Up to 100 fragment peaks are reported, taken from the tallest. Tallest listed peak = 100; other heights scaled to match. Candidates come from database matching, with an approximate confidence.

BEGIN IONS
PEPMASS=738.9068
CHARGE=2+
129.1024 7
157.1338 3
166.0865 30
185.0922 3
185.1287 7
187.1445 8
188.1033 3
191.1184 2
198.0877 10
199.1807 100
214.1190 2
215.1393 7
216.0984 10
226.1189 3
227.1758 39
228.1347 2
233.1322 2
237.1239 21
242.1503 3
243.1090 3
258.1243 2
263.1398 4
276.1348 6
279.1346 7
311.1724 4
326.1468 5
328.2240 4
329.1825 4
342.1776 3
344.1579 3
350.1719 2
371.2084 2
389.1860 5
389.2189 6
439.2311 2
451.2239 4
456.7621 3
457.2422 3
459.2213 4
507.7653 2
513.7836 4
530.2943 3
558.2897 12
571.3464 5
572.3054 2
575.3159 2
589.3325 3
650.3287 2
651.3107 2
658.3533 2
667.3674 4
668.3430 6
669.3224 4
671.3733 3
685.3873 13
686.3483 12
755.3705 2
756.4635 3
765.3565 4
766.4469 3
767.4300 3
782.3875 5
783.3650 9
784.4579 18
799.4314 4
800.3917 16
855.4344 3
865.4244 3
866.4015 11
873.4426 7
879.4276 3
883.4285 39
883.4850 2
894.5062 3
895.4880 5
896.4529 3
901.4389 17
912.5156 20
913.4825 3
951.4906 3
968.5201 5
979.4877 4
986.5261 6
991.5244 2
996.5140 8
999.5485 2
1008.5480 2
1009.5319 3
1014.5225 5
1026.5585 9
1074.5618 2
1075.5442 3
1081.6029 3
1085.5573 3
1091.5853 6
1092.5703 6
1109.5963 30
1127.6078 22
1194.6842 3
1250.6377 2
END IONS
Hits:
- LITDKNVQNTIAF | 99%
Mods: none
Elemental formula: C66H109N17O21
Monoisotopic mass: 1475.7984 Da
Intensity explained: 58%
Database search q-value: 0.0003
Organism: Caenorhabditis elegans
Labelled peaks: 157.1338 -> internal-IA-CO; 166.0865 -> y1; 185.1287 -> internal-IA; 187.1445 -> internal-IT-CO; 188.1033 -> internal-NT-CO; 198.0877 -> internal-NT-H2O; 199.1807 -> a2; 214.1190 -> internal-NV; 215.1393 -> internal-IT; 216.0984 -> internal-NT; 227.1758 -> b2; 228.1347 -> internal-VQ; 237.1239 -> y2; 243.1090 -> internal-QN; 311.1724 -> internal-NTI-H2O; 326.1468 -> internal-QNT-H2O; 328.2240 -> b3; 329.1825 -> internal-NTI; 342.1776 -> internal-NVQ; 344.1579 -> internal-QNT; 456.7621 -> b8(2+); 457.2422 -> internal-DKNV; 459.2213 -> internal-TDKN; 513.7836 -> b9(2+); 571.3464 -> b5; 685.3873 -> b6; 756.4635 -> a7; 766.4469 -> b7-H2O; 767.4300 -> b7-NH3; 784.4579 -> b7; 894.5062 -> b8-H2O; 895.4880 -> b8-NH3; 912.5156 -> b8; 1008.5480 -> b9-H2O; 1009.5319 -> b9-NH3; 1026.5585 -> b9; 1109.5963 -> b10-H2O; 1127.6078 -> b10; 1250.6377 -> y11

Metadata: Material from Caenorhabditis elegans was analysed. Sample details: strain: syp-4::ha(ie29); gfp::cosa-1(meIs8); genotype: HA-tagged SYP-4, GFP-tagged COSA-1; material: meiotic nuclei from germline; time: young adult (48 hours after L1); medium: peptone-enriched nematode growth medium with E. coli OP50; treatment: bait: anti-HA antibody (SYP-4::HA); extract: anti-HA immunoprecipitation, in-gel digestion. Proteins were proteolysed with chymotrypsin.